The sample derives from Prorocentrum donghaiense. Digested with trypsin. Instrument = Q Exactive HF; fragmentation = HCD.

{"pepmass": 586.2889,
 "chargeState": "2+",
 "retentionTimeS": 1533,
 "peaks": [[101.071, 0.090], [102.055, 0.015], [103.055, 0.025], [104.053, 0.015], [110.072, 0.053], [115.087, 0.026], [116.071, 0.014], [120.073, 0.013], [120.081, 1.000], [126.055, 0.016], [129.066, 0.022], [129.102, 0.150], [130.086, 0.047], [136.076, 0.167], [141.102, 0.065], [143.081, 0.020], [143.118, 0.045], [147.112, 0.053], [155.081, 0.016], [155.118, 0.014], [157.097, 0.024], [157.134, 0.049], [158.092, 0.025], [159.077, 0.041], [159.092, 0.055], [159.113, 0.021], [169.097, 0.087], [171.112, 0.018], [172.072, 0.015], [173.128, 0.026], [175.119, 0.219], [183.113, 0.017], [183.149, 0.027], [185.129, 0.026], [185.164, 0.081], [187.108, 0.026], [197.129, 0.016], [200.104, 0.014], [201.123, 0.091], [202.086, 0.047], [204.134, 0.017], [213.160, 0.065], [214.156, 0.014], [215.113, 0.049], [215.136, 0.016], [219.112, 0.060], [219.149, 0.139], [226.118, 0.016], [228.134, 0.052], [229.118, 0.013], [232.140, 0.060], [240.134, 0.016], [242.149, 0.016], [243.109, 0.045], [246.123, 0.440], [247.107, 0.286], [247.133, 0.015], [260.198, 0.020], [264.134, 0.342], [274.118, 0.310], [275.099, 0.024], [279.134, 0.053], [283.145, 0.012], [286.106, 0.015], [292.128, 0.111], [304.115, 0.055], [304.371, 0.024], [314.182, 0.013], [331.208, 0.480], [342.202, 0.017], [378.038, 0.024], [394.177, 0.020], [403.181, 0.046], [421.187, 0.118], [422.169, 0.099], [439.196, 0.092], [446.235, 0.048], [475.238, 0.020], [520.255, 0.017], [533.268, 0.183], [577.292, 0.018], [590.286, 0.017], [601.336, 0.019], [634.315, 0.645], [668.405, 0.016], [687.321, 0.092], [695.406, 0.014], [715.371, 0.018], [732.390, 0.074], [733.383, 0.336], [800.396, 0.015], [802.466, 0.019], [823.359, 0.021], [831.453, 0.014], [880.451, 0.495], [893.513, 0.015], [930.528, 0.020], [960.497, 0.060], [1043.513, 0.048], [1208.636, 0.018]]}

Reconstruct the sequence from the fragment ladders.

Precursor m/z 586.2889, charge 2+, neutral mass 1170.563 Da.

y series, read from the C-terminus, starting from water plus a proton (19.018):
y1 175.119: +156.101 = R
y2 232.140: +57.021 = G
y3 331.208: +99.068 = V
y4 446.235: +115.027 = D
y5 533.268: +87.033 = S
y6 634.315: +101.047 = T
y7 733.383: +99.068 = V
y8 880.451: +147.068 = F
y9 1043.513: +163.062 = Y
Delta (MH+ - last y): 128.06 = Q

b series read N-terminus first; origin at a proton (1.007):
b2 292.128: +291.121 = a gap that fits Q + Y (order open)
b3 439.196: +147.068 = F

The matched peptide reads QYFVTSDVGR and has a calculated mass of 1170.567 Da.

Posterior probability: 99%
Peak assignments: 175.12 y1; 232.14 y2; 331.21 y3; 446.24 y4; 533.27 y5; 634.32 y6; 733.38 y7; 880.45 y8; 1043.51 y9; 292.13 b2; 439.20 b3; 158.09 y1-NH3; 215.11 y2-NH3; 314.18 y3-NH3; 715.37 y7-H2O; 274.12 b2-H2O; 275.10 b2-NH3; 421.19 b3-H2O; 422.17 b3-NH3; 520.26 b4-H2O; 823.36 b7-H2O; 101.07 a1; 264.13 a2; 129.10 internal VG-CO; 157.10 internal VG; 173.13 internal VT-CO; 183.11 internal VT-H2O; 201.12 internal VT; 304.12 internal TSD; 403.18 internal VTSD; 120.08 F immonium; 136.08 Y immonium